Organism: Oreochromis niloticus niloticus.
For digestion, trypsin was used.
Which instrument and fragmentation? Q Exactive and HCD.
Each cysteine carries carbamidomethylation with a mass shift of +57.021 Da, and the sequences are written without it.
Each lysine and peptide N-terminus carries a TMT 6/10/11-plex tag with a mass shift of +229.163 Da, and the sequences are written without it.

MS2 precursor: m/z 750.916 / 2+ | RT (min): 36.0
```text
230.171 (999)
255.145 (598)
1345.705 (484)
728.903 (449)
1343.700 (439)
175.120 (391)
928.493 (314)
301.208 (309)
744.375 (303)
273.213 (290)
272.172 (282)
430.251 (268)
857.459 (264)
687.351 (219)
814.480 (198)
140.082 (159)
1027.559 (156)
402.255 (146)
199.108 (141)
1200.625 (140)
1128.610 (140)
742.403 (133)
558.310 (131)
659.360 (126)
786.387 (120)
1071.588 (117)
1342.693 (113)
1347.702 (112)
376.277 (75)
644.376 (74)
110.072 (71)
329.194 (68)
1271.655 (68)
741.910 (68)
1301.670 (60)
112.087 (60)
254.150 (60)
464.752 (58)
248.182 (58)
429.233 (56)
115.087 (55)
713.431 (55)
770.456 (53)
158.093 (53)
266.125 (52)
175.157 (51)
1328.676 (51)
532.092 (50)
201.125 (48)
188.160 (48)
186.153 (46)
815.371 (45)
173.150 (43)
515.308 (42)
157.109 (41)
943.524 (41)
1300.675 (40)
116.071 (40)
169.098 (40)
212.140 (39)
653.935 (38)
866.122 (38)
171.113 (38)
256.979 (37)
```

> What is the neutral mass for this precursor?
The m/z less the proton mass (1.00728), all multiplied by 2, is 1499.817 Da.

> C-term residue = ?
R (arginine).

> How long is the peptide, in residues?
12 amino acid residues.

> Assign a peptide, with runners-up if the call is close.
{"AEQEGIAVTTPR": "almost certain, 99%"}

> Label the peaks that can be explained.
175.120 (y1+); 272.172 (y2+); 644.376 (y6+); 814.480 (y8+); 943.524 (y9+); 1071.588 (y10+); 1200.625 (y11+); 301.208 (b1+); 430.251 (b2+); 558.310 (b3+); 687.351 (b4+); 744.375 (b5+); 857.459 (b6+); 928.493 (b7+); 1027.559 (b8+); 1128.610 (b9+); 157.109 (y1-H2O+); 158.093 (y1-NH3+); 255.145 (y2-NH3+); 273.213 (a1+); 402.255 (a2+); 659.360 (a4+); 741.910 (precursor-H2O++); 742.403 (precursor-NH3++); 171.113 (internal GI); 199.108 (internal TP); 201.125 (internal VT); 112.087 (imm(R-NH3)); 230.171 (cleaved tag)

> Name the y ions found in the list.
y1, y2, y6, y8, y9, y10 and y11.